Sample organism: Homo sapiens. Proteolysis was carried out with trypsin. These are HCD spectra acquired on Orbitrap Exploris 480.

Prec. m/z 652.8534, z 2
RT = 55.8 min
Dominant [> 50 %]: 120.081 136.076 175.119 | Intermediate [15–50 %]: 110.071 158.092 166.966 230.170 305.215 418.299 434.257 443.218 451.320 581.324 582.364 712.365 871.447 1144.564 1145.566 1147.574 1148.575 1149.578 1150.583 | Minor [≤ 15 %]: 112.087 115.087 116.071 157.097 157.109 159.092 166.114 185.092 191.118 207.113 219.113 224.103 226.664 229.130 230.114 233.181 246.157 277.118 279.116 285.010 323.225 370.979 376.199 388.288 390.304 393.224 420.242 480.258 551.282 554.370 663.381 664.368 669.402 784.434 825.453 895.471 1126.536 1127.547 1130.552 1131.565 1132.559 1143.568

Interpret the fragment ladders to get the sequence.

With m/z 652.8534 and charge 2+, the precursor has a neutral mass of 1303.692 Da.

For the y series, read from the C-terminus and start from water plus a proton (19.018):
y1 175.119: +156.101 = R
y2 246.157: +71.038 = A
y3 393.224: +147.067 = F
y4 480.258: +87.034 = S
y 871.447: +391.189 = a gap of unknown composition
Subtract the last y ion from the whole peptide (MH+): 433.25 = E with the terminal +304.21

b ions, from the N-terminus, starting at a proton (1.007):
b1 434.257: +433.250 = E with the terminal +304.21
b2 581.324: +147.067 = F
b3 712.365: +131.041 = M
b4 825.453: +113.088 = L/I

Peptide: [TMTpro]-EFMLSFAR | calculated mass: 1303.692 Da. Caveat: nothing in these steps tells L from I.

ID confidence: 0.99
Marked peaks: immonium R-NH3 112.087; immonium F 120.081; y(1)-H2O 157.109; y(1)-NH3 158.092; y(1) 175.119; y(2)-NH3 229.130; y(2) 246.157; cleaved tag 305.215; y(3)-NH3 376.199; y(3) 393.224; b(1) 434.257; y(4) 480.258; b(2) 581.324; b(3) 712.365; b(4) 825.453; y(7) 871.447